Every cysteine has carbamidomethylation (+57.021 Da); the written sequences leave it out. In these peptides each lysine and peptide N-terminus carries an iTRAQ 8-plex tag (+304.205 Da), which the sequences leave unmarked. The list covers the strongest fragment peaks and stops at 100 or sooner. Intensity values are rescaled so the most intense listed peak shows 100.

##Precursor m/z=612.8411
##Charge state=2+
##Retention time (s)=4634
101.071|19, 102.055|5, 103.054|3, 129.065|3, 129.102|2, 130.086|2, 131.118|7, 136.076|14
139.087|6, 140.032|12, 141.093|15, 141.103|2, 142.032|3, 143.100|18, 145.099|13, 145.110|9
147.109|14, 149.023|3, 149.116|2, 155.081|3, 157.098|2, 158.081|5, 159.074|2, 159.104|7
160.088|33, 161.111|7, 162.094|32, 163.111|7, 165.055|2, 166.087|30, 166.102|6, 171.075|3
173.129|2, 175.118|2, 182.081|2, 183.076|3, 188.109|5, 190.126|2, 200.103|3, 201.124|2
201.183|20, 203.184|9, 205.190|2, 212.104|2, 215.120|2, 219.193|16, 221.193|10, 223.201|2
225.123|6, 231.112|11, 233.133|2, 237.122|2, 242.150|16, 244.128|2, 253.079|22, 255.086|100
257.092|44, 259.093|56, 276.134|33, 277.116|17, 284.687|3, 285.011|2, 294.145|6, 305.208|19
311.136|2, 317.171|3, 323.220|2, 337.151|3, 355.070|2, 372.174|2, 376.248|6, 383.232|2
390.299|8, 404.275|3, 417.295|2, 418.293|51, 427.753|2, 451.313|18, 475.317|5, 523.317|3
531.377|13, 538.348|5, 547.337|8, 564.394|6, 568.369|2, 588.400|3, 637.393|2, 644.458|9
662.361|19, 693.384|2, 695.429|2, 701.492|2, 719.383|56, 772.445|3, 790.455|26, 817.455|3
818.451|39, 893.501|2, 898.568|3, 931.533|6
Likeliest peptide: IEDGVLQF (99%)
Elemental formula: C49[13C]7H89N12[15N]O17; Error: -2.3 ppm; Bond coverage: 7 of 7; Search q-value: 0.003; Protein match: Collagen alpha-3(VI) chain (COL6A3, P12111); Location: 936-943; Species: Homo sapiens; Precursor neutral mass: 1223.668 Da; Cleavage: one end was not made by the enzyme
Explained peaks:
immonium Q	101.071
immonium E	102.055
y1	166.087
y2-18	276.134
y2-17	277.116
y2	294.145
whole tag	305.208
a1	390.299
b1	418.293
b2	547.337
b3	662.361
b4	719.383
a5	790.455
b5	818.451
b6	931.533

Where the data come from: This one is from Homo sapiens. The sample: material: uterosacral ligament connective tissue. Digested with trypsin. Instrument = Q Exactive.